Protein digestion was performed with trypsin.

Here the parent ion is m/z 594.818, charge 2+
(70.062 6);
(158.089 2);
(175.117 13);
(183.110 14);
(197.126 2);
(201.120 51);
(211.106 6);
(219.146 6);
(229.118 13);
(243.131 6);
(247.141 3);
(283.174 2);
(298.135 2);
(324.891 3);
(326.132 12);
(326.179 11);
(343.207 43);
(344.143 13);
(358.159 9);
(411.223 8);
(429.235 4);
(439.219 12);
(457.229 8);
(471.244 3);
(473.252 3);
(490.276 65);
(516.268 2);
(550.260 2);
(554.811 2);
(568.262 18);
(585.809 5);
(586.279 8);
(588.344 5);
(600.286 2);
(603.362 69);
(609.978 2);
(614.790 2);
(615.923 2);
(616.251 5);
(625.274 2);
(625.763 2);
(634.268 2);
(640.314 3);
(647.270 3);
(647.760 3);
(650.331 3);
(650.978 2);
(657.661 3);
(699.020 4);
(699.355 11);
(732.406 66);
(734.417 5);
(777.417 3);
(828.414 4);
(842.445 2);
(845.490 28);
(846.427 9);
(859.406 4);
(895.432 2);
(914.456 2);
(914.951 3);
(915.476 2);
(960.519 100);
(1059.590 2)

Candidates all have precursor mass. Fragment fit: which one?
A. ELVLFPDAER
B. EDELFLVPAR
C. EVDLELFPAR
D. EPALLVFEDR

Which one? C, EVDLELFPAR.

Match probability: 0.99
Fragment assignments:
* 960.519 = y8+
* 603.362 = y5+
* 732.406 = y6+
* 490.276 = y4+
* 201.120 = a2+
* 343.207 = y3+
* 845.490 = y7+
* 568.262 = b5-H2O+
* 175.117 = y1+
* 229.118 = b2+
* 344.143 = b3+
* 439.219 = b4-H2O+
* 326.132 = b3-H2O+
* 326.179 = y3-NH3+
* 699.355 = b6+
* 358.159 = int(DLE)
* 846.427 = b7+
* 586.279 = b5+
* 457.229 = b4+
* 211.106 = b2-H2O+
* 585.809 = p-H2O++
* 429.235 = a4+
* 828.414 = b7-H2O+
* 473.252 = y4-NH3+
* 471.244 = int(DLEL)
* 158.089 = y1-NH3+
* 1059.590 = y9+